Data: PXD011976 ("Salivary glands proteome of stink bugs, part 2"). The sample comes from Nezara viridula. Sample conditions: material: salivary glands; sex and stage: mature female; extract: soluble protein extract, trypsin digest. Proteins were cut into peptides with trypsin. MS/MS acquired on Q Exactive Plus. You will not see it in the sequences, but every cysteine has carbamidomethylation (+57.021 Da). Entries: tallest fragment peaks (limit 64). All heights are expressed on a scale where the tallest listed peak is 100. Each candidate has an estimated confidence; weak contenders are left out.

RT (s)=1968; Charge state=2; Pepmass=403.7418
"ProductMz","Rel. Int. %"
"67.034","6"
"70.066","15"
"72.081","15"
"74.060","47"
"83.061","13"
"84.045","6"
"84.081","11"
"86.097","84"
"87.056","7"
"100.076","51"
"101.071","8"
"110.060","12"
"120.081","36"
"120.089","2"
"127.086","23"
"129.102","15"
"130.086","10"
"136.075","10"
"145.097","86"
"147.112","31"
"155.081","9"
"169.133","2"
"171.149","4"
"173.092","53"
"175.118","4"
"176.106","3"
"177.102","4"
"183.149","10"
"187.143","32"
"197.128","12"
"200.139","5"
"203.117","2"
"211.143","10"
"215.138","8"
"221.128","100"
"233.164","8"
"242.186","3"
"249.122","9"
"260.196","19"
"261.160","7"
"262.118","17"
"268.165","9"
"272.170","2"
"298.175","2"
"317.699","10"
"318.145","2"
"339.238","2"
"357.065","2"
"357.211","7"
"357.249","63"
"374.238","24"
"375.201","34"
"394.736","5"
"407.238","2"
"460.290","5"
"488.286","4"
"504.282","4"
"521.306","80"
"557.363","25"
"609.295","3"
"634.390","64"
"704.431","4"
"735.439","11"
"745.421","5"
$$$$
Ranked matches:
1. ATLFNLK, probability 65%
2. ATLFNIK, probability 35%
Neutral mass: 805.469 Da
Assignments for the first candidate:
74.060,T immonium
84.081,K-NH3 immonium
86.097,L/I immonium
87.056,N immonium
120.081,F immonium
129.102,y1-H2O
130.086,y1-NH3
145.097,a2
147.112,y1
155.081,b2-H2O
173.092,b2
187.143,TL-CO internal
197.128,TL-H2O internal
215.138,TL internal
242.186,y2-H2O
260.196,y2
261.160,y4(2+)
262.118,FN internal
268.165,b3-H2O
317.699,y5(2+)
357.211,y3-NH3
374.238,y3
375.201,LFN internal
394.736,precursor-H2O(2+)
488.286,LFNL internal
504.282,y4-NH3
521.306,y4
634.390,y5
735.439,y6